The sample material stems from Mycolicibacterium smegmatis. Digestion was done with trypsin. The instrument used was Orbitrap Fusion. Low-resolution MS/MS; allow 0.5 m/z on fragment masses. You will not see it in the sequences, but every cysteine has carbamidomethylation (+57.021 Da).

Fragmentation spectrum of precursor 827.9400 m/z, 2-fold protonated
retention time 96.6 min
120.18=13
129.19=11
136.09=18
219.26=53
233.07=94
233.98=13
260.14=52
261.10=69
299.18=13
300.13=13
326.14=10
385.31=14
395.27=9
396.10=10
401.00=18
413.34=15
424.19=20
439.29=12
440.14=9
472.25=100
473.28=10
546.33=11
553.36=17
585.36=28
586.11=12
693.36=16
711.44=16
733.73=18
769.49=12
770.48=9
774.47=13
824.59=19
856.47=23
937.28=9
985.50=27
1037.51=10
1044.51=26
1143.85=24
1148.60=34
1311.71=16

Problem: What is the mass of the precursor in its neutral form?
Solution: By the relation M = (m/z − 1.00728) × 2, M is 1653.865 Da.

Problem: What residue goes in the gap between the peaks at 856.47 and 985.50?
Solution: Gap: 129.03 | Match: glutamate (E) | Residue mass: 129.04

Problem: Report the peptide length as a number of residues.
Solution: Peptide length = 14 residues.

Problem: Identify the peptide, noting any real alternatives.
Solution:
1. FVPYYESAILPDLK: secure

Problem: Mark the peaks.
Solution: immonium Y (136.09), a2 (219.26), y2 (260.14), b3-H2O (326.14), y7++ (385.31), y4 (472.25), y4 13C (473.28), y5 (585.36), y7 (769.49), y8 (856.47), y9 (985.50), y10 (1148.60), y11 (1311.71)

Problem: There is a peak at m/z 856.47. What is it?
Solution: m/z: 856.47 | Ion: y8 | Description: the last 8 residues (SAILPDLK), charge 1+

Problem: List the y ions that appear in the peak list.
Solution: y2, y4, y5, y7, y8, y9, y10 and y11.